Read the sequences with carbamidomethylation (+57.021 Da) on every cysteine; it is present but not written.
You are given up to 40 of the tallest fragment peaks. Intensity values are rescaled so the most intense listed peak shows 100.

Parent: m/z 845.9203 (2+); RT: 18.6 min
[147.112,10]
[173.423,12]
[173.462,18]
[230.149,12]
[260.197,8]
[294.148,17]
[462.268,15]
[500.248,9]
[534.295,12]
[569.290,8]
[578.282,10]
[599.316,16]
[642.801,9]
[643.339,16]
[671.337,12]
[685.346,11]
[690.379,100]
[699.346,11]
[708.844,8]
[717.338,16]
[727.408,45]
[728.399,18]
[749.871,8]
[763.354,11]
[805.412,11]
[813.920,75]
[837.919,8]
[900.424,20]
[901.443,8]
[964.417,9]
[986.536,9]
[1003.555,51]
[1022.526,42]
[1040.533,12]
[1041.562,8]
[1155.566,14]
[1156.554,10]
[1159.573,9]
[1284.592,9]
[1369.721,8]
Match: VRDEVKPTDDELM[Oxidation]K (99%)
Molecular formula: C70H119N19O27S
Monoisotopic mass: 1689.8244 Da
Share of listed intensity explained: 46%
Bonds covered: 8 of 13
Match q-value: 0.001
Protein match: peptidylprolyl isomerase (HMPREF0397_0661, D5RBS6)
Protein's organism: Fusobacterium nucleatum
Measured neutral mass: 1689.826 Da
Order not fixed by the main ion series: V1-E4, P7-D9
Marked peaks: 813.920 (prec-CH4SO²⁺), 727.408 (b6), 1022.526 (b9-H2O), 900.424 (y8-CH4SO), 294.148 (y2), 599.316 (b5), 1155.566 (b10), 230.149 (y2-CH4SO), 1040.533 (b9), 699.346 (b12²⁺), 578.282 (b10²⁺), 147.112 (y1), 1284.592 (b11), 500.248 (b4), 964.417 (y8), 642.801 (b11²⁺), 569.290 (b10-H2O²⁺)

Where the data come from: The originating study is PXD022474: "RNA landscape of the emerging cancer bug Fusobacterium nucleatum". The sample was prepared from Fusobacterium nucleatum subsp. nucleatum ATCC 23726. Recorded for this sample: strain: ATCC 23726. The peptides come from proteins digested with trypsin. Instrument: Orbitrap Fusion; fragmentation: HCD.